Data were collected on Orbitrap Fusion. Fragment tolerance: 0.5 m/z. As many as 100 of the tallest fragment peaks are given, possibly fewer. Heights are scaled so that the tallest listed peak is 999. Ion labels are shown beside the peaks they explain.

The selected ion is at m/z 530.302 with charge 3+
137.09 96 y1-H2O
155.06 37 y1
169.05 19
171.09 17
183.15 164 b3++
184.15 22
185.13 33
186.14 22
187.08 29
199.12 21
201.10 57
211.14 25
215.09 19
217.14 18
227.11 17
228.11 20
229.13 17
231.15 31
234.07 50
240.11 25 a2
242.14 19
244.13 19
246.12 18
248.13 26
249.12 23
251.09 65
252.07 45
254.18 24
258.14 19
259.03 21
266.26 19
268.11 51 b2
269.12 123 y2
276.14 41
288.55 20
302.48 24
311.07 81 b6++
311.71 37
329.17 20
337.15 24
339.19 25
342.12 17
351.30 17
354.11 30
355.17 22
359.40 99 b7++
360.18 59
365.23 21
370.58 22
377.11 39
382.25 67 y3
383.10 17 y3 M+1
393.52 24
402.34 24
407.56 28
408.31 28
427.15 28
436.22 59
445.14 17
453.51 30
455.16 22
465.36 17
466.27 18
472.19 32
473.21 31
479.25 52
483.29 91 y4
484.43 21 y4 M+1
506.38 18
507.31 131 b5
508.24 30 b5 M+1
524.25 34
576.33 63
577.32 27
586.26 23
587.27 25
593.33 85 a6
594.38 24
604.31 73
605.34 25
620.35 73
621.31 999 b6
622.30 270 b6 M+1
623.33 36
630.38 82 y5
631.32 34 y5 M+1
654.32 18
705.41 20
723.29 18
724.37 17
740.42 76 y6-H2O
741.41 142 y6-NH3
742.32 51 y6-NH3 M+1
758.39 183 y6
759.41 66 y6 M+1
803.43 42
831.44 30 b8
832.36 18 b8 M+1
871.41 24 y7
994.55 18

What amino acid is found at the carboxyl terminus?
It is lysine (K).

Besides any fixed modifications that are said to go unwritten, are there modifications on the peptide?
Yes, record a heavy SILAC label on R2 and a heavy SILAC label on K14.

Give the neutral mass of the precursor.
Result 1587.884 Da; calc: (m/z − 1.00728) × 3.

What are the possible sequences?
* TR(+10.01)PAANPIQFTLNK(+8.01): 99%

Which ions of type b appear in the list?
b2, b3, b5, b6, b7 and b8.

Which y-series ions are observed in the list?
y1, y2, y3, y4, y5, y6 and y7.

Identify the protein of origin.
Ribonucleoside-diphosphate reductase large subunit (RRM1, P23921), residues 741 to 754.

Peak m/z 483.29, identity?
The signal at m/z 483.29 is annotated y4: the last 4 residues (TLNK), charge 1+.